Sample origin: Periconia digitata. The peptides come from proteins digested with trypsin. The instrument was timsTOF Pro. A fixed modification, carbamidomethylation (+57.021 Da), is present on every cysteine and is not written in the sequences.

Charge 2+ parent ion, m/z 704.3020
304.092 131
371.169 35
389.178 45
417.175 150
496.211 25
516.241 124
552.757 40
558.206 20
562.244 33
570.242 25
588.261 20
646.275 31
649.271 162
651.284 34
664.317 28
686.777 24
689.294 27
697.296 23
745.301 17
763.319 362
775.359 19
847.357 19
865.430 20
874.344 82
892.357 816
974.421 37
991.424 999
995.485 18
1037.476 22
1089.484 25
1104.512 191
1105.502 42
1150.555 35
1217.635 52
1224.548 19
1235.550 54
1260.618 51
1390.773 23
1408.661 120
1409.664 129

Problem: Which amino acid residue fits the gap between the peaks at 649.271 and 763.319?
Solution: Gap: 114.048 | Match: asparagine (N) | Residue mass: 114.043

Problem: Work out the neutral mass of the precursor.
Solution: 1406.589 Da [(m/z − 1.00728) × 2].

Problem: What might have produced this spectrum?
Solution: GDMIVENSEEER (prob. 0.99)

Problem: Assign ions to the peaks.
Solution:
562.244  y4+
649.271  y5+
763.319  y6+
892.357  y7+
991.424  y8+
496.211  y8++
1104.512  y9+
552.757  y9++
1235.550  y10+
304.092  b3+
417.175  b4+
516.241  b5+
745.301  y6-H2O+
874.344  y7-H2O+
974.421  y8-NH3+

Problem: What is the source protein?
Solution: Phosphoglycerate mutase-like protein (PDIGIT_LOCUS15704, A0A9W4UXF6), residues 530 to 541.

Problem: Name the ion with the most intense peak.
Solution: The m/z 991.424 peak is y8+, meaning the last 8 residues (VENSEEER), charge 1+.